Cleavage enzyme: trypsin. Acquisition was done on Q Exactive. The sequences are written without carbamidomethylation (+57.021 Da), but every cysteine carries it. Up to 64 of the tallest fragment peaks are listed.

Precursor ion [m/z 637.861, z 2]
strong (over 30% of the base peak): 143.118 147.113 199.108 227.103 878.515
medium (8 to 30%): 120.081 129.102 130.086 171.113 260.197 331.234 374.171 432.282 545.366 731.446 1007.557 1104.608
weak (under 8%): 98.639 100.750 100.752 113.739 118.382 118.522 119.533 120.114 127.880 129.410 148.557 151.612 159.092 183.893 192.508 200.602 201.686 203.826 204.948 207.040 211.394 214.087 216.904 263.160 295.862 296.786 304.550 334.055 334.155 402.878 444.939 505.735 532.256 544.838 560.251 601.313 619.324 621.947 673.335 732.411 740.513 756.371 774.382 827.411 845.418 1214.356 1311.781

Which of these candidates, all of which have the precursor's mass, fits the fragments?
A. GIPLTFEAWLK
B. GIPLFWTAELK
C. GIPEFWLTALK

Choice C (GIPEFWLTALK). Matched b and y ions by option: 5 for A, 5 for B and 10 for C.

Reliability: 99%
Explained peaks:
y1: 147.113
y2: 260.197
y3: 331.234
y4: 432.282
y5: 545.366
y6: 731.446
y7: 878.515
y8: 1007.557
y9: 1104.608
b2: 171.113
y1-H2O: 129.102
y1-NH3: 130.086
a2: 143.118
internal PE-CO: 199.108
internal PE: 227.103
internal FW: 334.155
internal PEF: 374.171
internal PEFW: 560.251
internal PEFWL: 673.335
internal PEFWLT: 774.382
immonium F: 120.081
immonium W: 159.092